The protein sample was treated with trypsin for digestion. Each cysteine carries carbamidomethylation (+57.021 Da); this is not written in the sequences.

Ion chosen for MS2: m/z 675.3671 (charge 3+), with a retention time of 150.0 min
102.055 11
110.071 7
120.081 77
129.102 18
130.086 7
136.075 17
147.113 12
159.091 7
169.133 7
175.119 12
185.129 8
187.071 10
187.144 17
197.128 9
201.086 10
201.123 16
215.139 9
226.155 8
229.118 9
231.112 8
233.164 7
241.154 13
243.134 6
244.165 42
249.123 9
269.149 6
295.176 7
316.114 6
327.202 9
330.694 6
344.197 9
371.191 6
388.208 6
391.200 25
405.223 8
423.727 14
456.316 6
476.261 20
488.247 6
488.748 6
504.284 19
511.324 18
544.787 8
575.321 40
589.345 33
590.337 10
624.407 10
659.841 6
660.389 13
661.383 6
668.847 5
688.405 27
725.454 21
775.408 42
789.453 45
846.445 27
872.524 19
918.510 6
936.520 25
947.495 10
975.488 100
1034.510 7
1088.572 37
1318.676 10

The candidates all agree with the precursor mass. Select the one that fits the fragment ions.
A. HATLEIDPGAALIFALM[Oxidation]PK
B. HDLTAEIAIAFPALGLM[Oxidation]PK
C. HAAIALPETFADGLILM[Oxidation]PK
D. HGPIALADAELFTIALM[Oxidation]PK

Choice D, HGPIALADAELFTIALM[Oxidation]PK. The b and y ion matches total 5 for A, 4 for B, 4 for C and 22 for D.

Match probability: 99%
Ions assigned: 102.055: imm(E) | 110.071: imm(H) | 120.081: imm(F) | 129.102: y1-H2O | 130.086: y1-NH3 | 147.113: y1 | 185.129: internal-IA | 187.071: internal-AD | 187.144: internal-TI-CO | 197.128: internal-TI-H2O | 201.086: internal-AE | 215.139: internal-TI | 226.155: y2-H2O | 231.112: internal-FT-H2O | 243.134: internal-EL | 244.165: y2 | 249.123: internal-FT | 295.176: b6²⁺ | 316.114: internal-DAE | 327.202: y3-CH4SO | 330.694: b7²⁺ | 371.191: internal-ALAD | 388.208: b8²⁺ | 391.200: y3 | 405.223: b4 | 423.727: b9²⁺ | 476.261: b5 | 488.247: b10²⁺ | 488.748: b10²⁺+i | 504.284: y4 | 511.324: y5-CH4SO | 544.787: b11²⁺ | 575.321: y5 | 589.345: b6 | 624.407: y6-CH4SO | 659.841: b13-H2O²⁺ | 668.847: b13²⁺ | 688.405: y6 | 725.454: y7-CH4SO | 775.408: b8 | 789.453: y7 | 846.445: b9 | 872.524: y8-CH4SO | 918.510: y8-H2O | 936.520: y8 | 947.495: a10 | 975.488: b10 | 1088.572: b11 | 1318.676: b13-H2O